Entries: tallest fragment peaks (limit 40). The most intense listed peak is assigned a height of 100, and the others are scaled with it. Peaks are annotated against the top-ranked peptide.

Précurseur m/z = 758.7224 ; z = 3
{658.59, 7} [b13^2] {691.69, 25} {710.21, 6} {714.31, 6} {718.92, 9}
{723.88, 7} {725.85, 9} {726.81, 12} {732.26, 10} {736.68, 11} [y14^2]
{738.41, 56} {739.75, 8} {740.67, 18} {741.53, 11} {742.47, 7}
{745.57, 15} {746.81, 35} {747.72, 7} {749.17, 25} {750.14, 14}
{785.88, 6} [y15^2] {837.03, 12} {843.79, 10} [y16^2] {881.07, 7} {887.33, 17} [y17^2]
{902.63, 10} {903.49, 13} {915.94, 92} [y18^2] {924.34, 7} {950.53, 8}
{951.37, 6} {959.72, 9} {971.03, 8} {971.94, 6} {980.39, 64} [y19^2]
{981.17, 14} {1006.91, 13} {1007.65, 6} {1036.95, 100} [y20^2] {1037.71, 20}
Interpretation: TTLEGSDVAAEIKPGIDGEPFK
Confidence: probable
Modifications: none
Calculated monoisotopic mass: 2273.1427 Da
Explained intensity: 42%
Cleavages seen: 8 of 21

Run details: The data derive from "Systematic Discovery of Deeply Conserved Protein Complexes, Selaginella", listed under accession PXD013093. Sampled organism(s): Selaginella moellendorffii. The sample: run type: fraction series; material: green tissue; extract: native protein extract, size exclusion chromatography; fraction: SEC fraction 04. The enzyme used for digestion was trypsin. Instrument used: Orbitrap Fusion Lumos. MS2 resolution: low (0.5 m/z tolerance).